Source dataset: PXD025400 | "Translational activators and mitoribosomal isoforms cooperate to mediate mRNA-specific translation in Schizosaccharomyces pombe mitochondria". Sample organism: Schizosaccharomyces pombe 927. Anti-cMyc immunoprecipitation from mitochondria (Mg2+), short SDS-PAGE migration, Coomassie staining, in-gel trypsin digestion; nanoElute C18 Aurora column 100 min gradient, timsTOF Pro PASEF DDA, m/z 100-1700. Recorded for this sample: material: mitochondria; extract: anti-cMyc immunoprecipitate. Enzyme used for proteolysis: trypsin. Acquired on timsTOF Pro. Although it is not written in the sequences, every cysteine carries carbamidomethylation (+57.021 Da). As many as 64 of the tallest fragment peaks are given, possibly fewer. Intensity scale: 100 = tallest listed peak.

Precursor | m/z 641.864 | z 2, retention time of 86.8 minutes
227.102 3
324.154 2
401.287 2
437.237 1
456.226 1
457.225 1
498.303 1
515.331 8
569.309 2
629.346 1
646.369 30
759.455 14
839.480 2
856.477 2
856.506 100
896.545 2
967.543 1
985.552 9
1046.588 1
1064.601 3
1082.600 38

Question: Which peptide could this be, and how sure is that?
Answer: TVPEPIMNLLR, 99%

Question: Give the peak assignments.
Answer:
401.287 → y3
515.331 → y4
646.369 → y5
759.455 → y6
856.506 → y7
985.552 → y8
1082.600 → y9
498.303 → y4-NH3
629.346 → y5-NH3
839.480 → y7-NH3
967.543 → y8-H2O
1064.601 → y9-H2O
227.102 → internal PE
324.154 → internal PEP
437.237 → internal PEPI
456.226 → internal PIMN
569.309 → internal PIMNL

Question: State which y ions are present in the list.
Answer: y3, y4, y5, y6, y7, y8 and y9.

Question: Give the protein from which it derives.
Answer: Mitochondrial import receptor subunit tom20 (tom20, O14225), residues 130 to 140.

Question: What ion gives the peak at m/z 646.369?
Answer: m/z 646.369 is identified as y5, representing the last 5 residues (MNLLR), charge 1+.